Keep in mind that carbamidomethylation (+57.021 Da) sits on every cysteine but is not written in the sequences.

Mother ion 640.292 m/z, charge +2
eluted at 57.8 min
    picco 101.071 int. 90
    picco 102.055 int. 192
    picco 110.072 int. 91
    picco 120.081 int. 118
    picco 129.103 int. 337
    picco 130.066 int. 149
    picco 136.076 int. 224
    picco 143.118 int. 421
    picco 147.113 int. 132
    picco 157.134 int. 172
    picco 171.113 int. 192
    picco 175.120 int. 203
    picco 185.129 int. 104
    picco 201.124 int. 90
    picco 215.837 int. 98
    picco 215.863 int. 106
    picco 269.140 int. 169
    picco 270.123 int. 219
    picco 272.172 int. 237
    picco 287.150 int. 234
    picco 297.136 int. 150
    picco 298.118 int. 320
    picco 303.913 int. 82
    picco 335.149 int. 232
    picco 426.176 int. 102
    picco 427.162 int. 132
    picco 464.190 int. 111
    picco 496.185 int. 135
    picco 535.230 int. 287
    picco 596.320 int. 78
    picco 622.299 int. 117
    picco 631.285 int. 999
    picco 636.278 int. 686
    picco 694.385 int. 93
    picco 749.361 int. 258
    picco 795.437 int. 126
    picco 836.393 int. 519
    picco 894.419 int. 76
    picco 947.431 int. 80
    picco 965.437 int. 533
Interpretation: QWESLTAECR (confident)
Formula: C53H82N16O19S
Explained intensity: 60%
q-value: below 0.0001
Protein: Proteasome adapter and scaffold protein ECM29 (Ecpas, Q6PDI5)
Location: 1798-1807
Protein's organism: Mus musculus
Precursor neutral mass: 1278.569 Da
Residues the ladder does not order: Q1-W2
Peak annotations: 101.07 -> a(1) | 102.06 -> imm. E | 175.12 -> y(1) | 201.12 -> int. SL | 287.15 -> a(2) | 297.14 -> b(2)-H2O | 298.12 -> b(2)-NH3 | 335.15 -> y(2) | 426.18 -> b(3)-H2O | 427.16 -> b(3)-NH3 | 464.19 -> y(3) | 535.23 -> y(4) | 631.29 -> prec-H2O++ | 636.28 -> y(5) | 749.36 -> y(6) | 836.39 -> y(7) | 947.43 -> y(8)-H2O | 965.44 -> y(8)

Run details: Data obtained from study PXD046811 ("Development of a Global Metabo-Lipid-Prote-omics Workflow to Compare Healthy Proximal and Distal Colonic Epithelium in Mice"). Sample: Mus musculus. Recorded for this sample: genotype: wild type; health: healthy. Digestion was done with trypsin. Data were collected with HCD fragmentation on Q Exactive HF-X.